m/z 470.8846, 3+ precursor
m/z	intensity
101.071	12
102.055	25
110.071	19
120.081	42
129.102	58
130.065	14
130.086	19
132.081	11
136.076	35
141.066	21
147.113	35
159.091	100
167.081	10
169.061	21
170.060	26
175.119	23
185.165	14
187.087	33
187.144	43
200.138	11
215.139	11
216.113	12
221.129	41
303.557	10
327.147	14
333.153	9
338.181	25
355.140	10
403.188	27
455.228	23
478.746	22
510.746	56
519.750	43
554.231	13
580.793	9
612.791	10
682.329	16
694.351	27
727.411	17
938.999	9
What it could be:
#1 EGWENLKEM[+15.9949]MK - 0.55
#2 EGWENLKEMM[+15.9949]K - 0.45
Precursor neutral mass: 1409.632 Da
Interpreted peaks for the first candidate:
* 159.091 = immonium W
* 129.102 = y(1)-H2O
* 510.746 = y(8)-H2O^2
* 519.750 = y(8)^2
* 147.113 = y(1)
* 102.055 = a(1)
* 455.228 = y(7)^2
* 169.061 = b(2)-H2O
* 130.086 = y(1)-NH3
* 682.329 = y(5)
* 554.231 = y(4)
* 612.791 = y(9)^2
* 355.140 = b(3)-H2O
* 333.153 = y(5)-NH3^2
* 580.793 = y(9)-CH4SO^2

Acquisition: The sample analysed here came from Bos taurus. Experimental condition: strain: German Holstein; material: kidney cortex and medulla; medium: total mixed ration, 15% crude protein. For digestion, trypsin was used. The peptides were measured on Q Exactive HF.